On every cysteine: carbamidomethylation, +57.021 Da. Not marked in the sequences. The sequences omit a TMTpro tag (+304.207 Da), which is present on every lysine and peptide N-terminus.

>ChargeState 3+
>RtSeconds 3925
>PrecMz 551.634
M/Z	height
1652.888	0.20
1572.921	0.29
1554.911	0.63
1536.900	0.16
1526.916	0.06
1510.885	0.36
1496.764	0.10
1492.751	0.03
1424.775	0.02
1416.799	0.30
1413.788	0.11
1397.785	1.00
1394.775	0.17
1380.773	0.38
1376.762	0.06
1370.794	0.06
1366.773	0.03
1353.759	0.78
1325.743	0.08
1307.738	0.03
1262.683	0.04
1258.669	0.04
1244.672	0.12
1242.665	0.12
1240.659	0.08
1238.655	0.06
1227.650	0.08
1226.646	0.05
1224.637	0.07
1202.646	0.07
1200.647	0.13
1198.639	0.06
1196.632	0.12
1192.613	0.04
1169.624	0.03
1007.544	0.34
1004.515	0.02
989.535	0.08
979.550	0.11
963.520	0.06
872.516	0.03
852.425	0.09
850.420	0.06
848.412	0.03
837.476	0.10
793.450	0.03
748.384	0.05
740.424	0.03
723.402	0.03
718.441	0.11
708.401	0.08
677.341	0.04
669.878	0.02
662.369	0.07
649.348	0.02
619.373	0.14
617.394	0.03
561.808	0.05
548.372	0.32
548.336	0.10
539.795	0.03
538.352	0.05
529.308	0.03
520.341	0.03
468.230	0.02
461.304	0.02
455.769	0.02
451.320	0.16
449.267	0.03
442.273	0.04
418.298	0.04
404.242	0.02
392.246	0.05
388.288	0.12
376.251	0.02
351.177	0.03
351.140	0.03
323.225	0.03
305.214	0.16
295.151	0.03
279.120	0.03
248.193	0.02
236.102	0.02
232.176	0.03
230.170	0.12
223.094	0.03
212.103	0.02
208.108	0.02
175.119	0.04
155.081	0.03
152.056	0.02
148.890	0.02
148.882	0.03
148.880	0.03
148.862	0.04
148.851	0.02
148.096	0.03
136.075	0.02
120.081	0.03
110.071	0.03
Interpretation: SLNVSSSVNQASR [90%]
Molecular formula: C61[13C]7H118N20[15N]2O25
Calculated monoisotopic mass: 1651.8814 Da
Cleavages seen: 4 of 12
Precursor neutral mass: 1651.880 Da
Order not fixed by the main ion series: L2-N3, S5-S12
What each peak is:
y1	175.119
tag ion	305.214
b1	392.246
y9^2	468.230
b3	619.373
b4	718.441
parent	1652.888

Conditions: The sample was taken from Mus musculus. Experimental condition: material: chondrocytes; extract: phosphopeptide enriched (Fe-NTA); fraction: 02. Proteins were proteolysed with trypsin. Spectra from Orbitrap Fusion Lumos.